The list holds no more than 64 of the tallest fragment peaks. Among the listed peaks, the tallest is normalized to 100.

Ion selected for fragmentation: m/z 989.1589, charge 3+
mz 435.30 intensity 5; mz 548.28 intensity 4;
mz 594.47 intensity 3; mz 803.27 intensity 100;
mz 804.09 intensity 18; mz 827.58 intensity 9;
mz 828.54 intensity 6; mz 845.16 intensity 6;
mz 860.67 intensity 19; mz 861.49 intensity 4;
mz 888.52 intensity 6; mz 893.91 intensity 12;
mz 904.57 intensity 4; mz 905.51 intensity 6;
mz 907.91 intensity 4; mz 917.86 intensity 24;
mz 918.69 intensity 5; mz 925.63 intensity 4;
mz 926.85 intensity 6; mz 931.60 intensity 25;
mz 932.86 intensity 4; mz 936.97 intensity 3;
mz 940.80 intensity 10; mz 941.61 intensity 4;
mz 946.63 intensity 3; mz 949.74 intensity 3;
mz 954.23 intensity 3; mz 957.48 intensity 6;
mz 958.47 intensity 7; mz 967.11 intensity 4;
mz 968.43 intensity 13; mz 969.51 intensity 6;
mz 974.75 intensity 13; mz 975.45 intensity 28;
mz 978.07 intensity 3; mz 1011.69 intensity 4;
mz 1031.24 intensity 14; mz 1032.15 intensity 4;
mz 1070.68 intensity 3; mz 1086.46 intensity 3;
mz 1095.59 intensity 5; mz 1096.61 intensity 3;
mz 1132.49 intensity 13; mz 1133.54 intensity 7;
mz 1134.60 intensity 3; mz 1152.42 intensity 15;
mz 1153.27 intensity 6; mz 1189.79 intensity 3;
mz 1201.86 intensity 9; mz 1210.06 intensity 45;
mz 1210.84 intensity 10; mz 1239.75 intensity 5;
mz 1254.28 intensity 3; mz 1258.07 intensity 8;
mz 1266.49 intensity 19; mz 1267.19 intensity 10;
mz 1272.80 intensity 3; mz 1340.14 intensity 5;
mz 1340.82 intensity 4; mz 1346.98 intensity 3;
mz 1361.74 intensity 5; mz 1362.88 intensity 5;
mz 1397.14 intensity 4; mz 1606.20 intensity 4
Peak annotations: y13++ (803.27); y20++ (1210.06); y23+++ (931.60); y15++ (917.86); y21++ (1266.49); y14++ (860.67); y19++ (1152.42); y17++ (1031.24); b9 (1132.49); y22+++ (893.91); y7 (940.80); y6 (827.58); b9 13C (1133.54); b7 (905.51); y6 13C (828.54); b7-NH3 (888.52); b3 (435.30); b11 (1361.74); b11 13C (1362.88); b4 (548.28); y8 (1011.69); y7 13C (941.61); b16++ (978.07)
Interpretation: [Carbamyl]-MLFIDNQNINDPRINLAIEEYC[Carbamidomethyl]VK (90%)
Calculated monoisotopic mass: 2964.4474 Da
Precursor error: +2.5 ppm
Matched intensity: 59%
Bond coverage: 12 of 23
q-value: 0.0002
Protein match: Lipoate-protein ligase LplJ (lplJ, O07608)
Observed mass: 2964.455 Da

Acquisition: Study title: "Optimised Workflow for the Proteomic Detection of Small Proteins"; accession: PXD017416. Sampled organism(s): Bacillus subtilis subsp. subtilis str. 168. Recorded for this sample: strain: 168 trp+; material: cells; extract: Lys-C digest; method: LTQ Orbitrap Elite, CID. The experiment used CID for fragmentation. Fragment m/z values are accurate only to about 0.5.